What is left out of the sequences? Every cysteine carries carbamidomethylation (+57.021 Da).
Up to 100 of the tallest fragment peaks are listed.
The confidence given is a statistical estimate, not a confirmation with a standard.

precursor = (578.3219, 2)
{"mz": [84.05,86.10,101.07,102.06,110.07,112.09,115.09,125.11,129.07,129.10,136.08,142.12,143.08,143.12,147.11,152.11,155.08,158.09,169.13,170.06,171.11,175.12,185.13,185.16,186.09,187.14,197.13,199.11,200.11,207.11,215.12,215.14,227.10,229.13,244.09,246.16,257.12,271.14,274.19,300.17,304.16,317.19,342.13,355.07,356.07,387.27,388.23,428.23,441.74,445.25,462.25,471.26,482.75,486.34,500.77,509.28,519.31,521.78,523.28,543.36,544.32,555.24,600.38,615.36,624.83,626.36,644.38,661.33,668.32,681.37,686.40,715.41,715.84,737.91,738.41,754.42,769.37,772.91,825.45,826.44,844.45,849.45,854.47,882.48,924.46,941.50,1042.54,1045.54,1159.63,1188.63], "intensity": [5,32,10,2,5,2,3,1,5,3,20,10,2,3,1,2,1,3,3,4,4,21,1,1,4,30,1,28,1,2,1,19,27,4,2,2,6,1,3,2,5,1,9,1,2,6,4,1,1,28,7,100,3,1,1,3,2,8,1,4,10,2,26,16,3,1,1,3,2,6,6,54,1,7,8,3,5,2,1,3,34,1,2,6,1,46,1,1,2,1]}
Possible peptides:
1) ITPEDGGVIVR - 99%
Matched intensity: 67%
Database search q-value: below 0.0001
Organism: Frankia alni
Precursor neutral mass: 1154.629 Da
Residues whose order the peaks leave open: none
Fragment annotation: 84.05 is immonium E-18 | 86.10 is immonium L/I | 102.06 is immonium E | 112.09 is immonium R-17 | 158.09 is y1-17 | 171.11 is internal TP-28 | 175.12 is y1 | 187.14 is a2 | 197.13 is b2-18 | 199.11 is internal TP | 215.14 is b2 | 227.10 is internal PE | 274.19 is y2 | 342.13 is internal PED | 387.27 is y3 | 462.25 is y9-18(2+) | 471.26 is y9(2+) | 486.34 is y4 | 521.78 is y10(2+) | 543.36 is y5 | 555.24 is internal PEDGGV | 600.38 is y6 | 715.41 is y7 | 769.37 is b8 | 826.44 is y8-18 | 844.45 is y8 | 941.50 is y9
Further peaks fit a co-eluting peptide: AGQLLRDQYAAVGAAAR [z=3] - 129.07 is b2 | 246.16 is y2 | 257.12 is b3 | 317.19 is y3 | 388.23 is y4 | 445.25 is y5 | 544.32 is y6 | 615.36 is y7 | 686.40 is y8 | 754.42 is b7 | 882.48 is b8 | 1045.54 is b9

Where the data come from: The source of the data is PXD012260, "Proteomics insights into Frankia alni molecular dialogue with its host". The sample was obtained from Frankia alni ACN14a. Conditions of this sample: strain: ACN14a. Proteins were cut into peptides with trypsin. Run on Q Exactive.